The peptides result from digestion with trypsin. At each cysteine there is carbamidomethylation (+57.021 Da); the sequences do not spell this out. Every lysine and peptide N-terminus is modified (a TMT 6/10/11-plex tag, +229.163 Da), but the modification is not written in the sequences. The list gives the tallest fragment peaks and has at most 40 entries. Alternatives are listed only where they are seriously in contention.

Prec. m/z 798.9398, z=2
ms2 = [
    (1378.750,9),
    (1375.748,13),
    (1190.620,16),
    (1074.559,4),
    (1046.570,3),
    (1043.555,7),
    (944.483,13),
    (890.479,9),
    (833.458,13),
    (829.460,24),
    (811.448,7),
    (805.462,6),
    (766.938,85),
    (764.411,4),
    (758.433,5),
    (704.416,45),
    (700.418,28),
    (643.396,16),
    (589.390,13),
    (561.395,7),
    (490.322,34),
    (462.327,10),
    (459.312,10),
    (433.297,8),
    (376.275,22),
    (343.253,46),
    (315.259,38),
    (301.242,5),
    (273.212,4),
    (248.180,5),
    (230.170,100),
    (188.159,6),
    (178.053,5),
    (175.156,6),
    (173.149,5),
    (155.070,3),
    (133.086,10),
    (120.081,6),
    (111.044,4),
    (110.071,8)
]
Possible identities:
#1 IFVDEGPSM(ox)K: 0.99
Chemical formula: C66[13C]8H119N13[15N]2O21S
Precursor mass error: +1.0 ppm
Explained intensity: 84%
Cleavages seen: 8 of 9
Measured neutral mass: 1595.865 Da
Stretches of unproven order: P7-S8
Marked peaks: cleaved tag at 230.17; precursor-64^2 at 766.94; b1 at 343.25; b4 at 704.42; a1 at 315.26; b2 at 490.32; y5-64 at 700.42; y6-64 at 829.46; y1 at 376.28; y9-64 at 1190.62; y4-64 at 643.40; y7-64 at 944.48; b3 at 589.39; b5 at 833.46; y2-64 at 459.31; a2 at 462.33; b6 at 890.48; a3 at 561.40; y8-64 at 1043.56; a5 at 805.46; imm F at 120.08; b8 at 1074.56; y5 at 764.41; a8 at 1046.57